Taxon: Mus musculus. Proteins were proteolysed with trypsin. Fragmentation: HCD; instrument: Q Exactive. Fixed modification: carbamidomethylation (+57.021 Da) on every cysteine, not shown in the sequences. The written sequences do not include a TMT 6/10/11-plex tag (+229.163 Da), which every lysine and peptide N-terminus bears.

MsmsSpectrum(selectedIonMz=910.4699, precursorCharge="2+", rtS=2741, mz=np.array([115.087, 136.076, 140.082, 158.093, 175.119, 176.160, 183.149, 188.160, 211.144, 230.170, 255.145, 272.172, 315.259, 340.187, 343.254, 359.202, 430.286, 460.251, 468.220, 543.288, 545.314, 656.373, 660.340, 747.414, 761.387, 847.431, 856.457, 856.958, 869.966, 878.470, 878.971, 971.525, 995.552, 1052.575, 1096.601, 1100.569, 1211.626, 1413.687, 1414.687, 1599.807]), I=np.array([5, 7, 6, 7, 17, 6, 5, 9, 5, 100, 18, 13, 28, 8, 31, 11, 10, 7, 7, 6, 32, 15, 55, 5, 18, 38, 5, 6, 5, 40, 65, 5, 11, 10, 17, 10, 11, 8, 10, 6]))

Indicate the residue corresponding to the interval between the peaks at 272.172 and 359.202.
The residue matching the gap of 87.030 is serine (S), residue mass 87.032.

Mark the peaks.
230.170  intact tag
878.971  p-CH4SO^2 13C
660.340  b4
878.470  p-CH4SO^2
545.314  b3
343.254  b1
315.259  a1
255.145  y2-NH3
761.387  b5
1096.601  y10-CH4SO
175.119  y1
656.373  y6-CH4SO
272.172  y2
359.202  y3
1211.626  y11-CH4SO
995.552  y9-CH4SO
1100.569  b8
1414.687  y13-CH4SO 13C
430.286  b2
1413.687  y13-CH4SO
340.187  internal PLE
158.093  y1-NH3
460.251  y4
543.288  y5-CH4SO
971.525  b7

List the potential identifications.
ISDDTPLEIM[Oxidation]TSPR, probability 0.99

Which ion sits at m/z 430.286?
m/z 430.286 is identified as b2, representing the first 2 residues (IS), charge 1+.

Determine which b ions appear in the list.
b1, b2, b3, b4, b5, b7 and b8.

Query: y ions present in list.
y1, y2, y3 and y4.